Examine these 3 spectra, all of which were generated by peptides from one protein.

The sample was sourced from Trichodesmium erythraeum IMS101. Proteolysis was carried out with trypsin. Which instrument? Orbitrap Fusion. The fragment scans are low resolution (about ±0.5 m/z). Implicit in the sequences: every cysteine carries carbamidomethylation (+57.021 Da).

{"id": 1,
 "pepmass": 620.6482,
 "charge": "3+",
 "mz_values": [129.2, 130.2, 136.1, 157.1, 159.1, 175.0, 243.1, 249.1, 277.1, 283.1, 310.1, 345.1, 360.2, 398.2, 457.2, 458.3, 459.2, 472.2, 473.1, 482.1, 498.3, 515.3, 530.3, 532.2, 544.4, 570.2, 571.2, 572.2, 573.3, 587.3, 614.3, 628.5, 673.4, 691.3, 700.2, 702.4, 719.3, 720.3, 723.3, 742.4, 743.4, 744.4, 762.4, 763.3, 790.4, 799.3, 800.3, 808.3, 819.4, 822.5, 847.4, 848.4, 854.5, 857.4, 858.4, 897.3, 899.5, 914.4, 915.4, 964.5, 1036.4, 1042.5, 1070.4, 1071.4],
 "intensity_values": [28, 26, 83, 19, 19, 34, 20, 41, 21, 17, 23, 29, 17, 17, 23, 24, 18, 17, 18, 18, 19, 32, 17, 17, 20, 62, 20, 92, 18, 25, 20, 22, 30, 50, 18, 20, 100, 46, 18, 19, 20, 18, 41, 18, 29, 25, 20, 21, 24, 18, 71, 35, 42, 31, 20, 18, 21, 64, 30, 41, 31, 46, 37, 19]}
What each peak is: 136.1 [imm. Y]; 310.1 [y2]; 360.2 [b7(2+)]; 457.2 [y3]; 498.3 [y8-18(2+) or b5-17]; 515.3 [b5]; 570.2 [y4]; 572.2 [b6]; 573.3 [b6 isotope]; 673.4 [y12(2+)]; 702.4 [b14(2+) or b7-17]; 719.3 [b7]; 720.3 [b7 isotope]; 790.4 [b8]; 799.3 [y6]; 847.4 [b9]; 848.4 [b9 isotope]; 857.4 [b16(2+)]; 897.3 [y7-17]; 914.4 [y7]; 915.4 [y7 isotope]; 1070.4 [y9]; 1071.4 [y9 isotope]
Call: RGLSTGFAGVDNDLFYK (high, 99%)

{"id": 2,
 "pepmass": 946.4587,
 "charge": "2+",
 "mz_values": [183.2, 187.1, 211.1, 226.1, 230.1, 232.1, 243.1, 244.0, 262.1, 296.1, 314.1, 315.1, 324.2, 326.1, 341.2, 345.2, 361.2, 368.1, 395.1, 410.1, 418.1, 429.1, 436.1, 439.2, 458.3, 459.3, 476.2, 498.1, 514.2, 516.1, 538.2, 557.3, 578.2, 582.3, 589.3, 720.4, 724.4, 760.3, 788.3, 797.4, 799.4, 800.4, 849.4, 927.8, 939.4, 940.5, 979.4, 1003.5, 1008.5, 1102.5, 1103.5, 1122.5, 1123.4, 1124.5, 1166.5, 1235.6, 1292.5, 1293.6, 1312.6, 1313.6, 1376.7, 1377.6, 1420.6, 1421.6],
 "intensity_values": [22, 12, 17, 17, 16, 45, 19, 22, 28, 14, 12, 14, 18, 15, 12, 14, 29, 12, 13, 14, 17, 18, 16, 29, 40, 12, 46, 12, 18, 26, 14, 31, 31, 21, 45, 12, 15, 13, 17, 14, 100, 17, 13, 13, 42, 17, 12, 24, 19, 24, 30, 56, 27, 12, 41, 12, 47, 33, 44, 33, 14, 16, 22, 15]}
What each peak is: 187.1 [b2]; 262.1 [y2]; 315.1 [b3]; 361.2 [y3]; 429.1 [b4]; 476.2 [y4]; 498.1 [b5-18]; 516.1 [b5]; 589.3 [y5]; 799.4 [y7]; 800.4 [y7 isotope]; 1003.5 [y9]; 1166.5 [y10]; 1376.7 [y12]
Call: ADQNSPIYGM[+15.9949]PILDVDK (high, 99%)

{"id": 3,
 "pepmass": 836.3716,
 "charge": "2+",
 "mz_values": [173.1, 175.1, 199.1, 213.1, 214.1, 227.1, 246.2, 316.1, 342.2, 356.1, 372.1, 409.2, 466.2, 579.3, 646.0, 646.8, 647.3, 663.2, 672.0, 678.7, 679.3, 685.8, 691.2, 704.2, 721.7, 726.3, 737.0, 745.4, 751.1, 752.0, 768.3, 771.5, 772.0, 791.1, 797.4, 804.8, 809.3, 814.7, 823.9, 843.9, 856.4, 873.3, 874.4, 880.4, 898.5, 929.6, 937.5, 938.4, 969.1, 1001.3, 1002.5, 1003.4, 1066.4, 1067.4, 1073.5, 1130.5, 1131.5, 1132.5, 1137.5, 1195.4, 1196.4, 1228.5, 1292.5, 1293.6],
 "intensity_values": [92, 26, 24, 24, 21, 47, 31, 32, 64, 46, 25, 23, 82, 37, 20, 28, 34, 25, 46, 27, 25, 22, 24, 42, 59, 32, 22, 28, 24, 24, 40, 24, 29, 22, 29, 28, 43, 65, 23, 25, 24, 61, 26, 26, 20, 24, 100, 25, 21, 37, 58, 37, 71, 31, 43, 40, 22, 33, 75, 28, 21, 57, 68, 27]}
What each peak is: 173.1 [a2]; 175.1 [y1]; 246.2 [y2]; 316.1 [b3]; 409.2 [y3]; 466.2 [y4]; 579.3 [y5]; 678.7 [y12(2+)]; 726.3 [y6]; 856.4 [y7-17]; 873.3 [y7]; 874.4 [y7 isotope]; 1001.3 [y9]; 1130.5 [y10]; 1131.5 [y10 isotope]
Call: SIDPEEGAM[+15.9949]M[+15.9949]LGYAR (high, 99%)

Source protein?
NAD(P) transhydrogenase subunit beta (Tery_4703, Q10VQ8).

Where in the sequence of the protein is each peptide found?
SIDPEEGAMMLGYAR (296-310), ADQNSPIYGMPILDVDK (403-419), RGLSTGFAGVDNDLFYK (428-444).

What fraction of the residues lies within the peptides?
Coverage by residue: 49 of 468 (10%).